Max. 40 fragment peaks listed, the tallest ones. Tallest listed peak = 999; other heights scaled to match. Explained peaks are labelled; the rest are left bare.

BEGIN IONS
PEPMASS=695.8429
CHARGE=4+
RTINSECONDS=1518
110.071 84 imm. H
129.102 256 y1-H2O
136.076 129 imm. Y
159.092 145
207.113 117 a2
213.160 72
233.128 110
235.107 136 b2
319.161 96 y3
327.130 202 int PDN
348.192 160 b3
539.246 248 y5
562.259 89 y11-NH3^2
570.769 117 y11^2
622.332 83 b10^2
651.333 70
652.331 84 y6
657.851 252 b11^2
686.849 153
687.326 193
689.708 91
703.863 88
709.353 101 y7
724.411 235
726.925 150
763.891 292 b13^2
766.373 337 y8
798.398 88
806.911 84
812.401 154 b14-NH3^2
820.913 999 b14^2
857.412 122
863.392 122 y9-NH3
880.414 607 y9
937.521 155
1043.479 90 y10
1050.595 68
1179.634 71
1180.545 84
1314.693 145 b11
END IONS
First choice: AYLIKQQNHFAPDNPYNGGIGYGDK [almost certain, 99%]
Molecular formula: C126H182N34O38
Calculated mass: 2779.3354 Da
Error: +2.5 ppm
Matched intensity: 71%
Protein match: Cycloartenol synthase-like protein (Amuc_0525, B2UNZ3)

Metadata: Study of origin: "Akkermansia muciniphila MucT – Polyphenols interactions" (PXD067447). The sample comes from Akkermansia muciniphila ATCC BAA-835. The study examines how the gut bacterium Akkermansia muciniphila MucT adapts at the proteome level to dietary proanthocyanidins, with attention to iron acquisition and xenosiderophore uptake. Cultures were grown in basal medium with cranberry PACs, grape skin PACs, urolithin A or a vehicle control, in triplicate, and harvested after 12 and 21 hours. Recorded for this sample: strain: MucT (ATCC BAA-835); material: cells; medium: basal medium; treatment: vehicle control; time: 21 h. Proteolytic enzyme: trypsin. How were the spectra acquired? On Orbitrap Exploris 480, using HCD.